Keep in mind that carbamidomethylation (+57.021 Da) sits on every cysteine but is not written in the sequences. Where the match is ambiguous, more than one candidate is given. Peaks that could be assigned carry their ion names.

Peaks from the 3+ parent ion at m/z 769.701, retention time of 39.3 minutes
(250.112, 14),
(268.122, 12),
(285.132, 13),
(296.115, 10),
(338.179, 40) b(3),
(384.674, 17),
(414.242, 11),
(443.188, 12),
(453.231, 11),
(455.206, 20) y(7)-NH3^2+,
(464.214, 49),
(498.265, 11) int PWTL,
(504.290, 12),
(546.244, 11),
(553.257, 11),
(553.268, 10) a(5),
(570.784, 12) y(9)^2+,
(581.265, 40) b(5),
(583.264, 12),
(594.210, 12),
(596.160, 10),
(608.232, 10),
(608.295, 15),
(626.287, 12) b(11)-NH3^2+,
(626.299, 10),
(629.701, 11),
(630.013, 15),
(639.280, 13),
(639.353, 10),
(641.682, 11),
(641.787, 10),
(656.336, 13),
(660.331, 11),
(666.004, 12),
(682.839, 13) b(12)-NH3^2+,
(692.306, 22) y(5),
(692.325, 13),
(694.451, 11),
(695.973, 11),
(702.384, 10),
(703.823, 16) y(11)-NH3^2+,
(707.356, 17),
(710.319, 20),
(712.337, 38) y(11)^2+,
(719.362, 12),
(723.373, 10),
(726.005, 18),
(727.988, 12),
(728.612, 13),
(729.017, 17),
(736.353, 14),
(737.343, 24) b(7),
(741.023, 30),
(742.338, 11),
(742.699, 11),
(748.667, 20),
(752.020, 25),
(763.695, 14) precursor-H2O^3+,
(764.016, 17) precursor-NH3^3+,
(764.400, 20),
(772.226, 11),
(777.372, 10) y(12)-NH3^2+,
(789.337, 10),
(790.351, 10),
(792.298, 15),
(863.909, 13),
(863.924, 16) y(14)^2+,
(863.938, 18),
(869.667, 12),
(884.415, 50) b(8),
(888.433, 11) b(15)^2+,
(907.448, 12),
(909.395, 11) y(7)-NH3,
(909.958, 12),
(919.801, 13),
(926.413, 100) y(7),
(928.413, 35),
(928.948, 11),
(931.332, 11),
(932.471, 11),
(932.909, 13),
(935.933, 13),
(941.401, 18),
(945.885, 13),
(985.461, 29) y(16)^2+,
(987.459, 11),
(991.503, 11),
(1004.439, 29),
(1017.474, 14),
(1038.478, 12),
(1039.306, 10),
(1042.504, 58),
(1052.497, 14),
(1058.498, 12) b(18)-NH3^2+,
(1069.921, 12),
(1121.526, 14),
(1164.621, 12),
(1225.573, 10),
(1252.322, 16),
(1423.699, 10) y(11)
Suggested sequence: SHLNEGVFPWTLPHCQQTR (fairly confident, 90%)
Chemical formula: C102H151N31O29S
Explained intensity: 32%
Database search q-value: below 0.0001

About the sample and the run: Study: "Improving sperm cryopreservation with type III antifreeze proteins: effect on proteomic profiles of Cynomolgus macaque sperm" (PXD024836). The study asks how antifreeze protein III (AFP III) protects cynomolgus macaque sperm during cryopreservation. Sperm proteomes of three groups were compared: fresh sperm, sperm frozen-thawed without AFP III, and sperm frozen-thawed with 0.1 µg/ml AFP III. For digestion, trypsin was used. Instrument | timsTOF Pro.